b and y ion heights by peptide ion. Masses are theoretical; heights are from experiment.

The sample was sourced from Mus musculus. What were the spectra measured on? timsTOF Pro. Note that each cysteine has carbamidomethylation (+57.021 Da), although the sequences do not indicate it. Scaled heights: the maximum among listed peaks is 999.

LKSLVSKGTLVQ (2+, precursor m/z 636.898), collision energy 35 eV
```text
m/z=329.218 intensity=754 label=b3
m/z=359.229 intensity=641 label=y3
m/z=442.302 intensity=961 label=b4
m/z=517.298 intensity=368 label=y5
m/z=541.371 intensity=933 label=b5
m/z=628.403 intensity=999 label=b6
m/z=645.393 intensity=613 label=y6
m/z=732.425 intensity=811 label=y7
m/z=756.498 intensity=575 label=b7
m/z=813.519 intensity=386 label=b8
m/z=831.493 intensity=547 label=y8
m/z=914.567 intensity=94 label=b9
m/z=944.578 intensity=368 label=y9
m/z=1027.651 intensity=94 label=b10
m/z=1031.609 intensity=565 label=y10
```

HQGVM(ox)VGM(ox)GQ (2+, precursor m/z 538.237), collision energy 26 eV
```text
m/z=323.146 intensity=555 label=b3
m/z=408.155 intensity=566 label=y4
m/z=422.215 intensity=400 label=b4
m/z=507.223 intensity=555 label=y5
m/z=569.250 intensity=999 label=b5
m/z=654.259 intensity=566 label=y6
m/z=668.318 intensity=710 label=b6
m/z=725.340 intensity=710 label=b7
m/z=872.375 intensity=411 label=b8
m/z=929.397 intensity=444 label=b9
```

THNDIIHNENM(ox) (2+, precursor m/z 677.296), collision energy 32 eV
```text
m/z=353.157 intensity=238 label=b3
m/z=409.139 intensity=374 label=y3
m/z=468.184 intensity=409 label=b4
m/z=523.182 intensity=255 label=y4
m/z=581.268 intensity=607 label=b5
m/z=660.241 intensity=999 label=y5
m/z=694.352 intensity=766 label=b6
m/z=773.325 intensity=405 label=y6
m/z=831.411 intensity=97 label=b7
m/z=886.409 intensity=211 label=y7
m/z=945.454 intensity=290 label=b8
m/z=1001.436 intensity=330 label=y8
m/z=1074.496 intensity=330 label=b9
```

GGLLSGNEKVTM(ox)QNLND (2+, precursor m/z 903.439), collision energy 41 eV
```text
m/z=341.218 intensity=970 label=b4
m/z=361.172 intensity=466 label=y3
m/z=428.250 intensity=863 label=b5
m/z=475.215 intensity=446 label=y4
m/z=485.272 intensity=727 label=b6
m/z=599.315 intensity=650 label=b7
m/z=603.273 intensity=630 label=y5
m/z=728.357 intensity=786 label=b8
m/z=750.309 intensity=999 label=y6
m/z=851.356 intensity=369 label=y7
m/z=856.452 intensity=126 label=b9
m/z=950.425 intensity=398 label=y8
m/z=955.521 intensity=242 label=b10
m/z=1056.568 intensity=398 label=b11
m/z=1078.520 intensity=194 label=y9
```

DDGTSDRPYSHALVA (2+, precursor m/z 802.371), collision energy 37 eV
```text
m/z=389.130 intensity=737 label=b4
m/z=510.303 intensity=147 label=y5
m/z=591.189 intensity=590 label=b6
m/z=597.336 intensity=786 label=y6
m/z=747.290 intensity=491 label=b7
m/z=844.343 intensity=884 label=b8
m/z=1007.406 intensity=999 label=b9
m/z=1094.438 intensity=328 label=b10
```

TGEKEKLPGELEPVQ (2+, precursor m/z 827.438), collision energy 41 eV
```text
m/z=343.198 intensity=999 label=y3
m/z=416.214 intensity=152 label=b4
m/z=472.240 intensity=258 label=y4
m/z=545.257 intensity=263 label=b5
m/z=585.324 intensity=489 label=y5
m/z=673.352 intensity=184 label=b6
m/z=771.388 intensity=310 label=y7
m/z=786.436 intensity=484 label=b7
m/z=868.441 intensity=547 label=y8
m/z=883.488 intensity=247 label=b8
m/z=981.525 intensity=131 label=y9
m/z=1069.552 intensity=47 label=b10
```

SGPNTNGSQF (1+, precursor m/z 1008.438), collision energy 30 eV
```text
m/z=457.204 intensity=924 label=b5
m/z=653.289 intensity=984 label=y6
m/z=715.301 intensity=701 label=b8
m/z=843.359 intensity=731 label=b9
m/z=864.385 intensity=999 label=y8
```

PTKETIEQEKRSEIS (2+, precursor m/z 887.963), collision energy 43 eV
```text
m/z=327.203 intensity=408 label=b3
m/z=456.245 intensity=855 label=b4
m/z=557.293 intensity=876 label=b5
m/z=591.310 intensity=859 label=y5
m/z=670.377 intensity=828 label=b6
m/z=719.405 intensity=574 label=y6
m/z=799.420 intensity=386 label=b7
m/z=848.447 intensity=657 label=y7
m/z=927.478 intensity=999 label=b8
m/z=976.506 intensity=789 label=y8
m/z=1056.521 intensity=749 label=b9
```

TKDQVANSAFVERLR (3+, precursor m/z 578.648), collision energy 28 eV
```text
m/z=410.245 intensity=92 label=y6++
m/z=444.304 intensity=764 label=y3
m/z=473.235 intensity=204 label=b4
m/z=572.304 intensity=306 label=b5
m/z=581.820 intensity=979 label=y10++
m/z=631.354 intensity=714 label=y11++
m/z=695.383 intensity=877 label=y12++
m/z=723.870 intensity=92 label=b13++
m/z=752.897 intensity=999 label=y13++
m/z=1091.596 intensity=265 label=y9
```